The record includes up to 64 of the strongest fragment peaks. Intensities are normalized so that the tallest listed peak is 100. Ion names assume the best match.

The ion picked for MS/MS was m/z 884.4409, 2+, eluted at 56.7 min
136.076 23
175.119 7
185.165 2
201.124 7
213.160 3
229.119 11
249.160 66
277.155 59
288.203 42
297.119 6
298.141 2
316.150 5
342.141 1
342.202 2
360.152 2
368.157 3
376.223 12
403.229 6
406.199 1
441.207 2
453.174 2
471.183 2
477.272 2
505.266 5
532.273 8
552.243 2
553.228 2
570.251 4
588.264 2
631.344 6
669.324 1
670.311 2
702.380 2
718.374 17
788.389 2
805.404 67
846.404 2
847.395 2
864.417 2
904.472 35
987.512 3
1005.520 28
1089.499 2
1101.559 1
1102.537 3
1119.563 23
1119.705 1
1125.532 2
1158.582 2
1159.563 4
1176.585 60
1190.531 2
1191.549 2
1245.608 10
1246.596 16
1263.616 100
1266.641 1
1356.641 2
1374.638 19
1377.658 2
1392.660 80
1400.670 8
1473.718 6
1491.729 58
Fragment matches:
175.119 → y1+ +R
288.203 → y2+ +L
403.229 → y3+ +D
532.273 → y4+ +E
631.344 → y5+ +V
718.374 → y6+ +S
805.404 → y7+ +S
904.472 → y8+ +V
1005.520 → y9+ +T
1119.563 → y10+ +N
1176.585 → y11+ +G
1263.616 → y12+ +S
1392.660 → y13+ +E
1491.729 → y14+ +V
277.155 → b2+ +YI
376.223 → b3+ +V
505.266 → b4+ +E
864.417 → b8+
987.512 → y9-H2O+
1101.559 → y10-H2O+
1102.537 → y10-NH3+
1158.582 → y11-H2O+
1159.563 → y11-NH3+
1245.608 → y12-H2O+
1246.596 → y12-NH3+
1374.638 → y13-H2O+
1473.718 → y14-H2O+
846.404 → b8-H2O+
249.160 → a2+
477.272 → a4+
185.165 → int(IV-CO)
201.124 → int(TV)
213.160 → int(IV)
229.119 → int(VE)
298.141 → int(VES-H2O)
316.150 → int(VES)
342.202 → int(IVE)
360.152 → int(SGNT)
136.076 → Y immonium
Peptide candidates:
#1 YIVESGNTVSSVEDLR 0.99
Mods: none; Formula: C75H122N20O29; Intensity explained: 93%; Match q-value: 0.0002; Neutral mass: 1766.867 Da; Specificity: one end was not made by the enzyme; Order taken from the database: Y1-I2

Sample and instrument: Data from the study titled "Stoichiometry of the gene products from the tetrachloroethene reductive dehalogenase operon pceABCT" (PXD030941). The peptides result from digestion with trypsin. These spectra were measured on Orbitrap Exploris 480.